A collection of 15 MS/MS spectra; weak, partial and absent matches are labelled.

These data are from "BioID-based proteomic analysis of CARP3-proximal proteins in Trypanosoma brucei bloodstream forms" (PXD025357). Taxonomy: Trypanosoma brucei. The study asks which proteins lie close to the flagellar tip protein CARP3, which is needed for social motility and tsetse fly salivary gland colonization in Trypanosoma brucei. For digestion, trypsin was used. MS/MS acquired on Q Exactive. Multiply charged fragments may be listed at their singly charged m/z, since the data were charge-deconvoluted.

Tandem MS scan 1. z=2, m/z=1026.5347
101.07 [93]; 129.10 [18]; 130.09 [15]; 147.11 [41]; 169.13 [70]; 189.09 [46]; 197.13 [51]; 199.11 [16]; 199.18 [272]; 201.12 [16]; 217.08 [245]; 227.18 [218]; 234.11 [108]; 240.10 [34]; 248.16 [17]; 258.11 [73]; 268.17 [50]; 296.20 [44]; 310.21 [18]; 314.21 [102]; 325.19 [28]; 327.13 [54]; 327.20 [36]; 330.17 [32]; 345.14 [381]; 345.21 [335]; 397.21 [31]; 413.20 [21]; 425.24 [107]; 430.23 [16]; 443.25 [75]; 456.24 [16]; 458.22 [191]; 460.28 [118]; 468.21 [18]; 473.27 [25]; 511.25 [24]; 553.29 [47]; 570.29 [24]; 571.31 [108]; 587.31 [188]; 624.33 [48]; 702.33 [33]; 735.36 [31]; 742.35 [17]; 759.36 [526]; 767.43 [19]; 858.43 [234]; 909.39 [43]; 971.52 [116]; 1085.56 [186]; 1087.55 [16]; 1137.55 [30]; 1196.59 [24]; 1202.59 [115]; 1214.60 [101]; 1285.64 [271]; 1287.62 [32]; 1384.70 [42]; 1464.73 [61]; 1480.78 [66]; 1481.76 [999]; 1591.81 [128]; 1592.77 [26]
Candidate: LISEQPVAQ[+0.9840]NLVGDNQPTK
Match confidence: probable
Other candidates: none
Modified residues: deamidation on Q9
Chemical formula: C88H146N24O32
Monoisotopic mass: 2051.0535 Da
Intensity explained: 90%
Bonds covered: 17 of 18
Protein's organism: Trypanosoma brucei
Order not shown by the fragments: none
Fragment ions:
101.07: Q immonium
129.10: y1-H2O
130.09: y1-NH3
147.11: y1
169.13: PV-CO internal
189.09: SE-CO internal
197.13: PV internal
199.11: PT internal
199.18: a2
201.12: IS internal
217.08: SE internal
227.18: b2
240.10: EQ-H2O internal
248.16: y2
258.11: EQ internal
268.17: PVA internal
296.20: b3-H2O
314.21: b3
325.19: QPV internal
327.13: SEQ-H2O internal
327.20: y3-H2O
330.17: ISE internal
345.14: SEQ internal
345.21: y3
397.21: PVAQ[+0.9840] internal
425.24: b4-H2O
443.25: b4
456.24: y4-NH3
458.22: ISEQ internal
473.27: y4
511.25: PVAQ[+0.9840]N internal
553.29: b5-H2O
570.29: y5-NH3
571.31: b5
587.31: y5
624.33: PVAQ[+0.9840]NL internal
702.33: y6
759.36: y7
767.43: b7
858.43: y8
971.52: y9
1085.56: y10
1196.59: y11-H2O
1214.60: y11
1285.64: y12
1384.70: y13
1464.73: y14-NH3
1481.76: y14
1591.81: y15-H2O

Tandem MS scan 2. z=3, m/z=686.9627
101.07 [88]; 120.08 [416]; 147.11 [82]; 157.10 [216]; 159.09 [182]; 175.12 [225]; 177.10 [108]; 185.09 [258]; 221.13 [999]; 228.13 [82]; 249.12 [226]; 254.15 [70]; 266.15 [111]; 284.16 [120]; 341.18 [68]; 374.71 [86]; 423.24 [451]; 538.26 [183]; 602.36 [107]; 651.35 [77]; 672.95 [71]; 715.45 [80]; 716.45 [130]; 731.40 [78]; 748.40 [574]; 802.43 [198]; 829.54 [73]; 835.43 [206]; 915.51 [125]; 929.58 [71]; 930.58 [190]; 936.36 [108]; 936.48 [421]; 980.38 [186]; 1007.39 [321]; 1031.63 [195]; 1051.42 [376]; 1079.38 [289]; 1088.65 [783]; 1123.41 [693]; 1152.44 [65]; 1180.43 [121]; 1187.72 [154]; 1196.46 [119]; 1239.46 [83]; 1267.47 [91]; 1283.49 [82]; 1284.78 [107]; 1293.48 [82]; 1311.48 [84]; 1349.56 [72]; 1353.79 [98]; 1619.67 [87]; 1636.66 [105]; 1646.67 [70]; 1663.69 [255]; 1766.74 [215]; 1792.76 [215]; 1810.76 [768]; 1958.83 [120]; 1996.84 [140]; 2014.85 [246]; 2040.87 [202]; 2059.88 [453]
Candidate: TFFGEQPYDTSPIDFTR + a calcium ion in place of two protons (+37.947 Da) (site open)
Match confidence: probable
Other candidates: none
Protein's organism: Trypanosoma brucei
Fragment ions:
101.07: Q immonium
120.08: F immonium
157.10: SP-CO internal
175.12: y1
185.09: SP internal
221.13: a2
249.12: b2
374.71: y6 2+
423.24: y3
538.26: y4
651.35: y5
748.40: y6
835.43: y7
936.48: y8
1123.41: b9
1283.49: a11
1293.48: b11-H2O
1311.48: b11
1349.56: y11
1636.66: b14
1646.67: y14-NH3
1663.69: y14
1792.76: y15-H2O
1810.76: y15

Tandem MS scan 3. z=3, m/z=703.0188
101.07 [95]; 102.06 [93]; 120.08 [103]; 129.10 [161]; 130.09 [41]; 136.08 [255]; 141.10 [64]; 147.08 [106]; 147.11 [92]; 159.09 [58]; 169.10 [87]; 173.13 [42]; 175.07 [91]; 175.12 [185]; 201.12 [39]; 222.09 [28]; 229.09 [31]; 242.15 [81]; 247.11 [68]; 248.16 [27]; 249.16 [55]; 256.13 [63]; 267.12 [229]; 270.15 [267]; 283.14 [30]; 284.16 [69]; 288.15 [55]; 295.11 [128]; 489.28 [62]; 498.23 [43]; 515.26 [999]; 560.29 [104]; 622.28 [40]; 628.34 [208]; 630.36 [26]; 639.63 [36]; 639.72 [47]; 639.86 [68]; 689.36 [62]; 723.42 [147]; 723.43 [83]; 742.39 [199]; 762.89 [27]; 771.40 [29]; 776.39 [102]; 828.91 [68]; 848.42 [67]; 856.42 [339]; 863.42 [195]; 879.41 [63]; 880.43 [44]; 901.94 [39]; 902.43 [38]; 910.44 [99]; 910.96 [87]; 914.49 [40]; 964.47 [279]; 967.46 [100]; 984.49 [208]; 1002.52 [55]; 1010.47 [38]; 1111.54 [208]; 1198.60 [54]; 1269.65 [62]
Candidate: SSIYDSK[+57.0215]ATLQNNLPNER
Match confidence: likely
Other candidates: none
Fragment ions:
101.07: Q immonium
102.06: E immonium
136.08: Y immonium
147.08: a2
173.13: SI-CO internal
175.07: b2
175.12: y1
201.12: SI internal
229.09: NN internal
242.15: LQ internal
270.15: b3-H2O
288.15: b3
498.23: y4-NH3
515.26: y4
628.34: y5
742.39: y6
762.89: y13-NH3 2+
771.40: y13 2+
828.91: y14 2+
856.42: y7
901.94: y15-NH3 2+
902.43: b16 2+
910.44: y15 2+
967.46: y8-NH3
984.49: y8
1010.47: b9
1198.60: y10
1269.65: y11

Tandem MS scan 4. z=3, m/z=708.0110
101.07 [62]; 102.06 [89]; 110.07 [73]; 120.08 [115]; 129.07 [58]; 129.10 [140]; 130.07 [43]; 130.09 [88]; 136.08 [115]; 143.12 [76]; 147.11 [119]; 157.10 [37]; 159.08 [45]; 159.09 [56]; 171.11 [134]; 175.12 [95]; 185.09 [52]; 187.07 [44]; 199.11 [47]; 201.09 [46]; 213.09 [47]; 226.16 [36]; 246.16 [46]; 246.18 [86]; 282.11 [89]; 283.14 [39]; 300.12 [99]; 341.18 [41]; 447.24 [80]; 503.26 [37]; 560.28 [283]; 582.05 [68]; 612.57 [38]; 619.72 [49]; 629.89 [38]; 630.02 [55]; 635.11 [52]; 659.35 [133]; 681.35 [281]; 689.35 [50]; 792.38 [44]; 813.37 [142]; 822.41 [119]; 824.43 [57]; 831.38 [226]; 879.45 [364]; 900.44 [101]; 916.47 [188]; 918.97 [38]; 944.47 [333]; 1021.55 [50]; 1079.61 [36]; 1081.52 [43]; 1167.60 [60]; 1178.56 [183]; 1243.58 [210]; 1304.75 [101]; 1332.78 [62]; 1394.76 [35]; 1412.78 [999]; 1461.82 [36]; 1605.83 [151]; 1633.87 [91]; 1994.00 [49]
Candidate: [+27.9949]-STIERDTLPSDPTPHHYK
Match confidence: unlikely
Other candidates: S[+27.9949]TIERDTLPSDPTPHHYK - unlikely; ST[+27.9949]IERDTLPSDPTPHHYK - unlikely; STIERDT[+27.9949]LPSDPTPHHYK - unlikely
The fragments leave the site open.
Fragment ions, assuming the first:
102.06: E immonium
110.07: H immonium
129.10: y1-H2O
130.09: y1-NH3
136.08: Y immonium
147.11: y1
282.11: PSD-H2O internal
300.12: PSD internal
341.18: y5 2+
447.24: y3
681.35: y5
813.37: b7-H2O
831.38: b7
879.45: y7
916.47: a8
944.47: b8
1081.52: y9
1178.56: y10
1243.58: b11

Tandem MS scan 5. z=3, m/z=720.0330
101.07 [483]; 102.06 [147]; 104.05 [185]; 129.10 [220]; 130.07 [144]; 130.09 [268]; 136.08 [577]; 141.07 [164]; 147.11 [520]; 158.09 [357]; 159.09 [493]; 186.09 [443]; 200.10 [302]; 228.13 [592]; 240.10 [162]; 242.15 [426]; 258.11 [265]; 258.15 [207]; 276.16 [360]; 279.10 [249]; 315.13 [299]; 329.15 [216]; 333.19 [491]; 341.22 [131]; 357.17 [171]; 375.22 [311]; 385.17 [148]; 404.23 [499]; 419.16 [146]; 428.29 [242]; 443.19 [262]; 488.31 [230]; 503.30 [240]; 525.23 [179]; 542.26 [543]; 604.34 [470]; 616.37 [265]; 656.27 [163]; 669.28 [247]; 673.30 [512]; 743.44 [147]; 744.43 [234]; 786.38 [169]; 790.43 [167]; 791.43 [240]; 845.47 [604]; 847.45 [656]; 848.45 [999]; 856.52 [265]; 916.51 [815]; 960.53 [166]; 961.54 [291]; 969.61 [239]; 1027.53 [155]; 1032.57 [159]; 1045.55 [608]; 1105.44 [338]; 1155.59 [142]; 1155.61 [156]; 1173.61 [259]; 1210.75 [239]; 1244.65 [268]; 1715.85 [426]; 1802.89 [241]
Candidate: NAQ[+0.9840]QVMLQAQEATQQLVEK
Match confidence: probable
Other candidates: none
Modified residues: deamidation on Q3
Chemical formula: C90H152N26O33S
Monoisotopic mass: 2157.0736 Da
Intensity explained: 56%
Bonds covered: 17 of 18
Protein's organism: Trypanosoma brucei
Order not shown by the fragments: N1-A2
Fragment ions:
101.07: Q immonium
102.06: E immonium
104.05: M immonium
129.10: y1-H2O
130.09: y1-NH3
147.11: y1
158.09: a2
186.09: b2
200.10: QA internal
228.13: QV internal
242.15: LQ internal
258.11: Q[+0.9840]Q internal
258.15: y2-H2O
276.16: y2
315.13: b3
329.15: AQ[+0.9840]Q internal
341.22: QLV internal
357.17: Q[+0.9840]QV internal
375.22: y3
443.19: b4
488.31: y4
525.23: b5-NH3
542.26: b5
616.37: y5
656.27: b6-NH3
673.30: b6
744.43: y6
786.38: b7
845.47: y7
916.51: y8
1027.53: y9-H2O
1045.55: y9
1155.61: y10-H2O
1173.61: y10
1244.65: y11

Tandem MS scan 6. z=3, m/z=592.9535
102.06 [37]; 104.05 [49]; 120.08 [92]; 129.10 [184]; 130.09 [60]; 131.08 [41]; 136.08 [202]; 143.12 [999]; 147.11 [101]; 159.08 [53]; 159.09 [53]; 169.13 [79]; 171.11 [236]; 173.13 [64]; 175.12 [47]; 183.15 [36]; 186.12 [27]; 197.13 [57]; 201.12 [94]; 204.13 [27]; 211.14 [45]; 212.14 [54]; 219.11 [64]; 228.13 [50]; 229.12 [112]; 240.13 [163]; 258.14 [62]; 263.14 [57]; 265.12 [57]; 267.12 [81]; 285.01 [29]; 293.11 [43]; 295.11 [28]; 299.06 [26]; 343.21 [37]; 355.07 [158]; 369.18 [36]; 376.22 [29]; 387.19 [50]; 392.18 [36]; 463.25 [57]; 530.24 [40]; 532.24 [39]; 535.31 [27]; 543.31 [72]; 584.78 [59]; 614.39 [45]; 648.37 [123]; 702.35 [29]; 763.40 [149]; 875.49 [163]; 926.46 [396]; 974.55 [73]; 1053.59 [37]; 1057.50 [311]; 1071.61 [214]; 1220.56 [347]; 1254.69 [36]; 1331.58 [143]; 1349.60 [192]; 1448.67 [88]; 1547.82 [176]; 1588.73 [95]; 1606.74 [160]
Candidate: GLGTVEYMYDK[+57.0215]STQK
Match confidence: likely
Other candidates: none
Fragment ions:
102.06: E immonium
104.05: M immonium
129.10: y1-H2O
130.09: y1-NH3
131.08: GT-CO internal
136.08: Y immonium
143.12: a2
147.11: y1
159.08: GT internal
171.11: b2
173.13: TV-CO internal
201.12: TV internal
228.13: b3
229.12: VE internal
258.14: y2-NH3
265.12: EY-CO internal
267.12: YM-CO internal
293.11: EY internal
295.11: YM internal
376.22: y3
387.19: GTVE internal
392.18: VEY internal
463.25: y4
648.37: y5
702.35: b7-H2O
763.40: y6
926.46: y7
1057.50: y8
1220.56: y9
1331.58: y10-H2O
1349.60: y10
1448.67: y11
1588.73: y13-H2O
1606.74: y13

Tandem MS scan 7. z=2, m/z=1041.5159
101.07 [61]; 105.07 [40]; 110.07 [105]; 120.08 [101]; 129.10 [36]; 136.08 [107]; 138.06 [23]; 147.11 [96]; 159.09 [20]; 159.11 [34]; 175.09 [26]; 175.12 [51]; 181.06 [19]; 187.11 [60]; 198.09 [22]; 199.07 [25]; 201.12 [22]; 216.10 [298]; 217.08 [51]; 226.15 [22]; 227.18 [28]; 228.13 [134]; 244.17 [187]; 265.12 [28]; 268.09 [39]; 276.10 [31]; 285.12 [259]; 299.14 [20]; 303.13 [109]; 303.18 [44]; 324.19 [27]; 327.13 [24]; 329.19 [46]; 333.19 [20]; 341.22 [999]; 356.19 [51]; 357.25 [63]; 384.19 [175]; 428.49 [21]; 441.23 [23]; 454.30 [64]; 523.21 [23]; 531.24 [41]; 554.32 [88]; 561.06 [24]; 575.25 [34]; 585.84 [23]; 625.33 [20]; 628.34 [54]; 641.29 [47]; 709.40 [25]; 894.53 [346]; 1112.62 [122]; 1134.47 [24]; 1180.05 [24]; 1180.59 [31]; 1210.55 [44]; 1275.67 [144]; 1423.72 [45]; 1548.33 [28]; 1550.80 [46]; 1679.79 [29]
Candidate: SQSVEGAM[+15.9949]YAFPTIELPPK at M+1
Match confidence: confident
Other candidates: none
Modified residues: oxidation on M8
Chemical formula: C94H145N21O30S
Monoisotopic mass: 2080.0187 Da
Intensity explained: 70%
Bonds covered: 9 of 18
Protein's organism: Trypanosoma brucei
Order not shown by the fragments: S1-Q2, V4-E5, G6-Y9, A10-F11, P12-E15
Fragment ions:
101.07: Q immonium
120.08: F immonium
129.10: y1-H2O
136.08: Y immonium
147.11: y1
159.11: SV-CO internal
187.11: SV internal
198.09: b2-H2O
199.07: b2-NH3
216.10: b2
226.15: y2-H2O
244.17: y2
276.10: GAM[+15.9949] internal
285.12: b3-H2O
303.13: b3
324.19: y3-NH3
341.22: y3
384.19: b4-H2O
454.30: y4
531.24: b5
554.32: PTIEL internal
641.29: b7-H2O
894.53: y8
1112.62: y10
1550.80: y14

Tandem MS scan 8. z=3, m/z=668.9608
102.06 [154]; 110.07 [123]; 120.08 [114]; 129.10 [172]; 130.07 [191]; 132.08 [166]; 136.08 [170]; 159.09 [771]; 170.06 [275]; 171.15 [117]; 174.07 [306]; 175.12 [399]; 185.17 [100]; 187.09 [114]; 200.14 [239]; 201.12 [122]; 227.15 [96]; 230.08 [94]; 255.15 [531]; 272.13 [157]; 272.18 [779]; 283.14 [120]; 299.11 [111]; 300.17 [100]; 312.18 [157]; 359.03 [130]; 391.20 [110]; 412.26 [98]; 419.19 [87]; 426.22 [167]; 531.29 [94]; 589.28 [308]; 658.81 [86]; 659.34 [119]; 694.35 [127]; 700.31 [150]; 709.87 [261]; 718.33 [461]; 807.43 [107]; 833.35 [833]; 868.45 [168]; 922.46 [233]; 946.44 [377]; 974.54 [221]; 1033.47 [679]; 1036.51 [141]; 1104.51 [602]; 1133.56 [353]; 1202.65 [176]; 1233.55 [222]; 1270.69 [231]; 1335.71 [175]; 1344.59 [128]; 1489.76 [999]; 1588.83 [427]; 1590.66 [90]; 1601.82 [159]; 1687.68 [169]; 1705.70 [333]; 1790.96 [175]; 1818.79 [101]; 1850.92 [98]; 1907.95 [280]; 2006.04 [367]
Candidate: WLN[+0.9840]DNQEASLDEYNHR
Match confidence: possible
Other candidates: WLNDN[+0.9840]QEASLDEYNHR - unlikely; WLNDNQ[+0.9840]EASLDEYNHR - unlikely
The fragments leave the site open.
Protein's organism: Trypanosoma brucei
Fragment ions, assuming the first:
102.06: E immonium
110.07: H immonium
136.08: Y immonium
159.09: W immonium
175.12: y1
201.12: SL internal
230.08: DN internal
272.18: a2
300.17: b2
312.18: y2
426.22: y3
589.28: y4
700.31: y5-H2O
718.33: y5
833.35: y6
946.44: y7
1033.47: y8
1104.51: y9
1233.55: y10
1344.59: y11-NH3
1590.66: y13
1687.68: y14-H2O
1705.70: y14
1818.79: y15

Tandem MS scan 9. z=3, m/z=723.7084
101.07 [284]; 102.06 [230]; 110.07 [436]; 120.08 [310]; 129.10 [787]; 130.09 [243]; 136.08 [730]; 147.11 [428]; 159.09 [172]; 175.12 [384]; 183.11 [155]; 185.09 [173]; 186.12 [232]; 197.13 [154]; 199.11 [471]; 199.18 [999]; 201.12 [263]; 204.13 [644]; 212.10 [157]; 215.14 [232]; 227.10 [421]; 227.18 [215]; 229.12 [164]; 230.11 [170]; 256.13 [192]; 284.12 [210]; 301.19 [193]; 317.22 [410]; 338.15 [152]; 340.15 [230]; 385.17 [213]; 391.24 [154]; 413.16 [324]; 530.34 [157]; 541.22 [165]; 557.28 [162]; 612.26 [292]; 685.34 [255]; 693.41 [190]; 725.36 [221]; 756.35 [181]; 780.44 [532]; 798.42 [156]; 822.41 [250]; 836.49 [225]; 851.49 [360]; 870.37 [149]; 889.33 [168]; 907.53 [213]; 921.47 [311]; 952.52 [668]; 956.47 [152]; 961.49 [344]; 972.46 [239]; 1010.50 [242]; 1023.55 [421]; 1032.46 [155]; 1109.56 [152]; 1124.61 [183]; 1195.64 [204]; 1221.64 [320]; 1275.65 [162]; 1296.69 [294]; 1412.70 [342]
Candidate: QTLSSQEVTATATASYLK[+57.0215]GR
Match confidence: likely
Other candidates: none
Fragment ions:
101.07: a1
102.06: E immonium
136.08: Y immonium
175.12: y1
212.10: b2-H2O
230.11: b2
530.34: y4
693.41: y5
756.35: b7-H2O
780.44: y6
952.52: y8
956.47: b9-H2O
961.49: y18-H2O 2+
1023.55: y9
1124.61: y10
1195.64: y11
1296.69: y12

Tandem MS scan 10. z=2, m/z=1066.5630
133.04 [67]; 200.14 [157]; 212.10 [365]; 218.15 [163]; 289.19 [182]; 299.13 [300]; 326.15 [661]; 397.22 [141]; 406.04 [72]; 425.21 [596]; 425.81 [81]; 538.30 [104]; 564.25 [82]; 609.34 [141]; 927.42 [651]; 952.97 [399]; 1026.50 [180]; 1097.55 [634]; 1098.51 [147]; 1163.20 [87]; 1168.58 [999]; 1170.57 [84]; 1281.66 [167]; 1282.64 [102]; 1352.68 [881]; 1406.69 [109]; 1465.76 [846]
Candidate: EIPNNVLALAAVSYLC[+57.0215]SQR[+14.0157]
Match confidence: possible
Other candidates: none
Fragment ions:
133.04: C(cam) immonium
212.10: PN internal
326.15: PNN internal
425.21: PNNV internal
538.30: PNNVL internal
564.25: y4
609.34: PNNVLA internal
927.42: y7
1026.50: y8
1097.55: y9
1168.58: y10
1281.66: y11
1352.68: y12
1465.76: y13

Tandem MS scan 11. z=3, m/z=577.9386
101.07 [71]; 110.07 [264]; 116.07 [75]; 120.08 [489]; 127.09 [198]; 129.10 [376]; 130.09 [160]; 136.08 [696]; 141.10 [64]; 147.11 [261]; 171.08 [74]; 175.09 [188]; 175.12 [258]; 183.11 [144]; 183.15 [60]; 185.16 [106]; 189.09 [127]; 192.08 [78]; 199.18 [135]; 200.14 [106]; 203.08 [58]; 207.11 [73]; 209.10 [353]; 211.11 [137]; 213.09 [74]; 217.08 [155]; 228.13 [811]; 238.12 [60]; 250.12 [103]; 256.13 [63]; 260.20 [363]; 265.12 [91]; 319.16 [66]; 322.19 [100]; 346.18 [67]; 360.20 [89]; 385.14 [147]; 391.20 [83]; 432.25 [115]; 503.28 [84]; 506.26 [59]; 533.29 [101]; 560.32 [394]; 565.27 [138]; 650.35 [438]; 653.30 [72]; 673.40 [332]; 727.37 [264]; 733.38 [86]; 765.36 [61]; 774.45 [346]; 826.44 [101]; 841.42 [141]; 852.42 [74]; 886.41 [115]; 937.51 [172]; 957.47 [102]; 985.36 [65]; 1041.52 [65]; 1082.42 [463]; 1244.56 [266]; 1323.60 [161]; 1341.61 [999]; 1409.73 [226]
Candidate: INYPN[+0.9840]GDMVGHTGDLK
Match confidence: probable
Other candidates: none
Modified residues: deamidation on N5
Chemical formula: C74H114N20O26S
Monoisotopic mass: 1730.7934 Da
Intensity explained: 47%
Bonds covered: 11 of 15
Protein's organism: Trypanosoma brucei
Order not shown by the fragments: I1-N2, G6-D7, G10-H11, G13-D14
Fragment ions:
110.07: H immonium
129.10: y1-H2O
130.09: y1-NH3
136.08: Y immonium
147.11: y1
200.14: a2
211.11: b2-NH3
213.09: PN[+0.9840] internal
228.13: b2
260.20: y2
385.14: PN[+0.9840]GD internal
391.20: b3
432.25: y4
533.29: y5
565.27: y11 2+
727.37: y7
826.44: y8
957.47: y9
1244.56: y12
1323.60: y13-H2O
1341.61: y13

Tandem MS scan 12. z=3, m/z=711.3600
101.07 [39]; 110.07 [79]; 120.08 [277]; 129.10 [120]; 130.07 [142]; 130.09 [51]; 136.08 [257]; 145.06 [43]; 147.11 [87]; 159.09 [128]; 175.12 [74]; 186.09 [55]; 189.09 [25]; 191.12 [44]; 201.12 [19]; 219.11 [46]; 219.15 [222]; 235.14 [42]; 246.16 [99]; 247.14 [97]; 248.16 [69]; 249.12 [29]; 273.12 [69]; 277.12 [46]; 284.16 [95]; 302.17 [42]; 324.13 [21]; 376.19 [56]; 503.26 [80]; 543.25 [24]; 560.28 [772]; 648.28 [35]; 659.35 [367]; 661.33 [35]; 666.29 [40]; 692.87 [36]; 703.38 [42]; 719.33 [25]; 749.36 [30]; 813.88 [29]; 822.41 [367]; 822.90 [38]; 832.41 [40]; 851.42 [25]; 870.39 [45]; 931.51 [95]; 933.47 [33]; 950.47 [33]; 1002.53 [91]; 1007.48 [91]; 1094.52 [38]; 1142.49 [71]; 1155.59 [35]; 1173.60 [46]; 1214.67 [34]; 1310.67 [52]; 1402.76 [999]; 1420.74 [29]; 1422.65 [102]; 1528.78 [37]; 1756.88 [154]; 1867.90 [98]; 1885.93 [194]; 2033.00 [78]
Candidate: VFEIDFAHNQPSH[+57.0215]HGVIK
Match confidence: unlikely
Other candidates: VFEIDFAHNQPSHH[+57.0215]GVIK - unlikely
The fragments leave the site open.
Fragment ions, assuming the first:
101.07: Q immonium
110.07: H immonium
120.08: F immonium
129.10: y1-H2O
130.09: y1-NH3
147.11: y1
219.15: a2
247.14: b2
376.19: b3
813.88: y14-NH3 2+
822.41: b7
931.51: y8
1155.59: y10-H2O
1173.60: y10
1310.67: y11
1528.78: y13
1756.88: y15
1867.90: y16-H2O
1885.93: y16
2033.00: y17

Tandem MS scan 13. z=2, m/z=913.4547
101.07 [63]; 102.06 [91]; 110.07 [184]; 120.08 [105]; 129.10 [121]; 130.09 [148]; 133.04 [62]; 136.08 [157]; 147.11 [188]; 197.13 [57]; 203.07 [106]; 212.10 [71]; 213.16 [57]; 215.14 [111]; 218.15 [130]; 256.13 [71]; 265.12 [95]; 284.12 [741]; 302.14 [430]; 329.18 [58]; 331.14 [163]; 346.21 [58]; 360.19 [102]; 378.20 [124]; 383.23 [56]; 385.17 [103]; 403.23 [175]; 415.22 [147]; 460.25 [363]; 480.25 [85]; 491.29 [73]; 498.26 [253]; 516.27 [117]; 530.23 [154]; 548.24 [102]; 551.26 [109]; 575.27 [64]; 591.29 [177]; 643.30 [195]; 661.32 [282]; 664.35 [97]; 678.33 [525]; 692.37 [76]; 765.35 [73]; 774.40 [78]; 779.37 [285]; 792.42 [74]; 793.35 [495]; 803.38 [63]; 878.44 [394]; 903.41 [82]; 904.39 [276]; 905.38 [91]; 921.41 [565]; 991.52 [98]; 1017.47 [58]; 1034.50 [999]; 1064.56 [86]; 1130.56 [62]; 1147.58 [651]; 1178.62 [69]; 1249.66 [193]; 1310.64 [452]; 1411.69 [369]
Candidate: N[+0.9840]SVLTYLLQDSMGGQAK
Match confidence: confident
Other candidates: none
Modified residues: deamidation on N1
Chemical formula: C78H128N20O28S
Monoisotopic mass: 1824.8928 Da
Intensity explained: 74%
Bonds covered: 15 of 16
Protein's organism: Trypanosoma brucei
Order not shown by the fragments: N1-S2
Fragment ions:
101.07: Q immonium
129.10: y1-H2O
130.09: y1-NH3
136.08: Y immonium
147.11: y1
197.13: LT-H2O internal
203.07: b2
213.16: VL internal
215.14: LT internal
218.15: y2
265.12: TY internal
284.12: b3-H2O
302.14: b3
329.18: y3-NH3
346.21: y3
360.19: LTY-H2O internal
378.20: LTY internal
403.23: y4
415.22: b4
460.25: y5
491.29: LTYL internal
498.26: b5-H2O
516.27: b5
591.29: y6
661.32: b6-H2O
678.33: y7
774.40: b7-H2O
792.42: b7
793.35: y8
903.41: y9-H2O
904.39: y9-NH3
921.41: y9
1017.47: y10-NH3
1034.50: y10
1147.58: y11
1310.64: y12
1411.69: y13

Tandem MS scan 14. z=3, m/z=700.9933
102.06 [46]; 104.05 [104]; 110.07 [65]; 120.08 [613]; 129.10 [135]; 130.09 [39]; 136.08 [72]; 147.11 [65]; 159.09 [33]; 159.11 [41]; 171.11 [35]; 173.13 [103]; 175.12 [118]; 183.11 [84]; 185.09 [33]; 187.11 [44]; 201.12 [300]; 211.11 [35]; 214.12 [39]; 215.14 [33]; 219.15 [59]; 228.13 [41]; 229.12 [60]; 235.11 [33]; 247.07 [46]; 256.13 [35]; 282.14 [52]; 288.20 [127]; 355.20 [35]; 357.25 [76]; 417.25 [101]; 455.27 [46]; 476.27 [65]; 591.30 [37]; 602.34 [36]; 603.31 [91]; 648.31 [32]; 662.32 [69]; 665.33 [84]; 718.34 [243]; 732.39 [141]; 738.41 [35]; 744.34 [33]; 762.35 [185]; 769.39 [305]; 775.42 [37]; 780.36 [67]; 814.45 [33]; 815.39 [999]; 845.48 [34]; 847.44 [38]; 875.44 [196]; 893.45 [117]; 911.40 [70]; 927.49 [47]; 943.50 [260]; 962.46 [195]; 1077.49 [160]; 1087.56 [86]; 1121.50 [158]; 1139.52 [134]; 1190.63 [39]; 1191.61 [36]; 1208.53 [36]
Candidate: EVAAGHTNIMDFPS[+27.9949]ADEIR
Match confidence: probable
Other candidates: none
Modified residues: formylation on S14
Chemical formula: C89H137N25O32S
Monoisotopic mass: 2099.9582 Da
Intensity explained: 64%
Bonds covered: 11 of 18
Protein's organism: Trypanosoma brucei
Order not shown by the fragments: E1-V2, A3-N8, A15-D16
Fragment ions:
102.06: a1
104.05: M immonium
110.07: H immonium
120.08: F immonium
171.11: VA internal
175.12: y1
201.12: a2
211.11: b2-H2O
228.13: NI internal
229.12: b2
247.07: MD internal
282.14: b3-H2O
288.20: y2
417.25: y3
603.31: y5
648.31: b7-H2O
718.34: y6
762.35: b8-H2O
780.36: b8
815.39: y7
875.44: b9-H2O
893.45: b9
962.46: y8
1077.49: y9
1121.50: b11-H2O
1139.52: b11
1208.53: y10

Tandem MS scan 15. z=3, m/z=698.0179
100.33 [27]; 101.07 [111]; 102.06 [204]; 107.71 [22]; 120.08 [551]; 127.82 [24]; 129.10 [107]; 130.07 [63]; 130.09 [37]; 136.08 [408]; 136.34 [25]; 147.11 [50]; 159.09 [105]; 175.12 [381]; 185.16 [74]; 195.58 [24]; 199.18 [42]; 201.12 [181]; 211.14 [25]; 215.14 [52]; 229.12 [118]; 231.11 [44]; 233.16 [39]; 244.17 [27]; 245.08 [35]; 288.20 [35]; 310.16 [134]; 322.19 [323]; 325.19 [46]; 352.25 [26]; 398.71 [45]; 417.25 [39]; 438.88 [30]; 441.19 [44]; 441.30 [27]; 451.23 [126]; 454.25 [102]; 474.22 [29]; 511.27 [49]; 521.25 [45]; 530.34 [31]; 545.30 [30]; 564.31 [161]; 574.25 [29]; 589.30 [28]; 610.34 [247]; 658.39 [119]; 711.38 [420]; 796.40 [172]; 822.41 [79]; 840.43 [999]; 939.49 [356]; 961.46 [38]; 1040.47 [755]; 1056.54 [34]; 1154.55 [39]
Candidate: VK[+226.0776]GVGEEDLVEFLEFR
Match confidence: probable
Other candidates: none
Modified residues: biotinylation on K2
Chemical formula: C95H146N22O29S
Monoisotopic mass: 2091.0347 Da
Intensity explained: 72%
Bonds covered: 12 of 15
Order not shown by the fragments: V1-K2, G5-E6, E7-D8
Fragment ions:
102.06: E immonium
120.08: F immonium
175.12: y1
201.12: DL-CO internal
229.12: DL internal
245.08: ED internal
322.19: y2
398.71: b6 2+
451.23: y3
454.25: b2
511.27: b3
564.31: y4
610.34: b4
711.38: y5
796.40: b6
822.41: y6-H2O
840.43: y6
939.49: y7
1040.47: b8